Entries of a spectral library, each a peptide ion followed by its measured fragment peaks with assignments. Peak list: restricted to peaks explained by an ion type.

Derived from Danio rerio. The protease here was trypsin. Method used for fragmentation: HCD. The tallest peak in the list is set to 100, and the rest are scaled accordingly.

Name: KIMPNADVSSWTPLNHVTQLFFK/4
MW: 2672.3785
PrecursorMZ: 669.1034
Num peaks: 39
187.108 12 int VS
201.124 14 int VT
211.145 9 int PL
212.103 14 int PN
228.135 7 int LN
230.115 10 int TQ
242.150 9 int QL
274.119 9 int SW
283.142 14 int PNA
294.182 53 y2
325.188 13 int PLN
343.142 9 int MPN
355.218 11 b3-H2O
373.228 35 b3
385.698 7 b7++
398.167 58 int PNAD
441.252 25 y3
497.236 11 int PNADV
554.335 8 y4
561.316 8 int PLNHV
567.305 27 y9++
584.326 11 b5
655.362 14 b6
662.367 13 int PLNHVT
663.869 9 y11-NH3++
672.379 92 y11++
713.895 7 y12-H2O++
714.394 15 y12-NH3++
722.902 44 y12++
770.388 100 b7
783.444 26 y6
869.456 25 b8
882.510 16 y7
902.974 25 y15++
938.481 10 b9-H2O
1019.574 16 y8
1133.620 20 y9
1326.732 8 y11-NH3
1343.750 48 y11
Posterior probability: 99%

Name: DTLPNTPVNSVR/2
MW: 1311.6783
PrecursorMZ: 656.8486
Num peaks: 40
175.119 6 y1
183.150 3 int LP-CO
184.109 5 int PN-CO
189.087 9 a2
199.072 14 b2-H2O
211.145 1 int LP
212.104 25 int PN
216.098 3 int NT
217.082 16 b2
274.188 2 y2
295.141 2 int PNT-H2O
311.172 1 int PVN
312.156 13 b3-H2O
313.151 19 int PNT
336.196 6 y6++
361.220 3 y3
377.715 13 y7-H2O++
386.719 2 y7++
426.234 1 int TLPN
427.224 1 b4
434.737 4 y8-H2O++
435.229 2 y8-NH3++
475.263 6 y4
483.263 14 y9-H2O++
483.758 9 y9-NH3++
492.268 21 y9++
509.273 1 int PNTPV
548.811 3 y10++
574.333 4 y5
654.359 3 y6-NH3
671.385 64 y6
754.423 2 y7-H2O
772.433 22 y7
868.464 3 y8-H2O
869.451 3 y8-NH3
886.476 25 y8
965.521 4 y9-H2O
966.505 10 y9-NH3
983.529 100 y9
1096.615 2 y10
Posterior probability: 99%

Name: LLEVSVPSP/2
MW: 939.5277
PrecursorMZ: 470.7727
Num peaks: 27
102.055 4 Imm-E
116.071 100 y1
185.093 31 y2-H2O
187.108 3 int VS
197.129 2 int VP
199.181 38 a2
201.124 5 int EV-CO
203.103 16 y2
211.108 1 int EV-H2O
215.139 2 int LE-CO
227.176 23 b2
229.119 4 int EV
243.135 9 int LE
282.145 21 y3-H2O
284.161 2 int SVP
298.141 10 int EVS-H2O
300.156 23 y3
316.151 3 int EVS
342.204 4 int LEV
356.219 12 b3
415.221 1 int EVSV
427.293 2 a4
429.235 3 int LEVS
455.287 4 b4
524.309 12 b5-H2O
542.320 4 b5
623.379 5 b6-H2O
Posterior probability: 99%

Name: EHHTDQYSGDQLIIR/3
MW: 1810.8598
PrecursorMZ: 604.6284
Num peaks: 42
173.057 5 int GD
175.119 42 y1
239.114 7 a2
244.094 11 int DQ
249.099 7 b2-H2O
260.088 11 int SGD
267.110 17 b2
271.177 9 y2-NH3
288.204 33 y2
301.620 16 b5-H2O++
310.624 5 b5++
354.142 14 int HTD
365.650 13 b6-H2O++
374.655 23 b6++
386.158 18 b3-H2O
401.288 51 y3
404.168 19 b3
447.674 6 b7-NH3++
456.183 6 b7++
482.200 15 int HTDQ
487.206 8 b4-H2O
490.697 6 b8-H2O++
491.199 7 int HHTD
505.215 7 b4
514.372 46 y4
585.733 5 b10++
602.233 24 b5-H2O
620.243 29 b5
625.404 26 y5-NH3
642.431 56 y5
720.307 6 a6
730.292 29 b6-H2O
748.303 53 b6
757.459 24 y6
797.454 6 y7-NH3
814.480 90 y7
883.504 9 y8-H2O
893.357 7 b7-H2O
901.512 100 y8
911.367 13 b7
1064.577 17 y9
1170.444 6 b10
Posterior probability: 99%

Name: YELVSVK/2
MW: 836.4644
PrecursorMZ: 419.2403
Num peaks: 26
102.055 4 Imm-E
129.103 6 y1-H2O
130.087 5 y1-NH3
136.076 100 Imm-Y
147.113 13 y1
159.113 3 int VS-CO
185.165 3 int LV-CO
187.108 2 int VS
213.160 4 int LV
215.140 2 int EL-CO
228.171 1 y2-H2O
243.135 3 int EL
246.182 8 y2
265.119 29 a2
282.182 5 int LVS-H2O
293.114 13 b2
300.193 5 int LVS
324.194 2 int ELV-H2O
333.214 19 y3
342.203 1 int ELV
406.198 2 b3
429.235 2 int ELVS
432.283 10 y4
545.367 26 y5
656.398 6 y6-H2O
674.410 19 y6
Posterior probability: 99%

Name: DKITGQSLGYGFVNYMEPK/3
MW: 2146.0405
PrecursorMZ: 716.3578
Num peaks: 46
173.129 12 int SL-CO
177.103 15 int GF-CO
193.098 20 int GY-CO
201.124 10 int SL
205.098 11 int GF
214.119 9 int VN
219.150 23 int FV-CO
221.093 10 int GY
226.119 10 b2-H2O
226.156 12 y2-H2O
244.130 14 b2
244.166 100 y2
247.145 11 int FV
250.119 11 int NY-CO
261.091 6 int ME
278.114 19 int NY
287.136 6 int TGQ
322.175 6 b6++
339.204 8 b3-H2O
355.198 37 y3-H2O
356.686 7 b7-H2O++
357.215 10 b3
373.210 13 y3
377.183 10 int VNY
409.155 10 int NYM
458.263 7 b4
504.249 21 y4
538.195 9 int NYME
626.316 7 b6-NH3
643.340 10 b6
667.314 21 y5
712.366 13 b7-H2O
730.376 21 b7
764.336 7 y6-NH3
781.356 64 y6
843.456 6 b8
880.425 45 y7
900.481 26 b9
1027.500 13 y8
1063.547 6 b10
1084.517 40 y9
1120.567 21 b11
1247.578 9 y10
1267.635 9 b12
1268.643 10 b12 13C
1304.597 20 y11
Posterior probability: 99%